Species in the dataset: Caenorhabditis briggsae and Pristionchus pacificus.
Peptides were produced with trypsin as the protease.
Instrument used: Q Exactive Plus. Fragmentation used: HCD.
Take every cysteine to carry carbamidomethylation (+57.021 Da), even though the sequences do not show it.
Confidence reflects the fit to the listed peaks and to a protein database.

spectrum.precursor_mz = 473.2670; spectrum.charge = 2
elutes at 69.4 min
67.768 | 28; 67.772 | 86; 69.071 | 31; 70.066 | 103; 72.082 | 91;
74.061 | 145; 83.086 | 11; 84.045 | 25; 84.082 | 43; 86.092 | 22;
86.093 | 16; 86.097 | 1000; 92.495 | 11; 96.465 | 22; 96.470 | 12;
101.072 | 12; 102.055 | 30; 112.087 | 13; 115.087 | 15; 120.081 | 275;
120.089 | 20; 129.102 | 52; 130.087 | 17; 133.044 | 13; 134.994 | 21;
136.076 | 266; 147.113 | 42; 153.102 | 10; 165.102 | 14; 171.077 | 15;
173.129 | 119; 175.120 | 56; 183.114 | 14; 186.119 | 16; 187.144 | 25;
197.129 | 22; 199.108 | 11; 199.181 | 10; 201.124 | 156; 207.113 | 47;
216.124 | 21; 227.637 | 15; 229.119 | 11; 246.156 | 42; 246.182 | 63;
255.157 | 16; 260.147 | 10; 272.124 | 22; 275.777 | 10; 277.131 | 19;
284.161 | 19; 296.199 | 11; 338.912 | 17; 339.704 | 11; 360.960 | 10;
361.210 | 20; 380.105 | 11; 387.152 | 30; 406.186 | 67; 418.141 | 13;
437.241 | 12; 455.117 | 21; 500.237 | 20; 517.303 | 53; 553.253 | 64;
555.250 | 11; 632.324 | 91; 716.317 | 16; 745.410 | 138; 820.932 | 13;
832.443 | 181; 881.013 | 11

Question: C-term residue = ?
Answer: Lysine, K.

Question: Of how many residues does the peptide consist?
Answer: 9 residues in total.

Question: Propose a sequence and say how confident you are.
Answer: ISIDGVDVK
Probability: 99%

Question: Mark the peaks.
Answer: 72.082 (V immonium), 84.082 (K-NH3 immonium), 86.097 (L/I immonium), 129.102 (y1-H2O+), 130.087 (y1-NH3+), 147.113 (y1+), 173.129 (a2+), 183.114 (b2-H2O+), 201.124 (b2+), 229.119 (internal ID), 246.182 (y2+), 272.124 (internal DGV), 296.199 (b3-H2O+), 361.210 (y3+), 387.152 (internal DGVD), 517.303 (y5+), 632.324 (y6+), 745.410 (y7+), 832.443 (y8+)

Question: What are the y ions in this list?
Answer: y1, y2, y3, y5, y6, y7 and y8.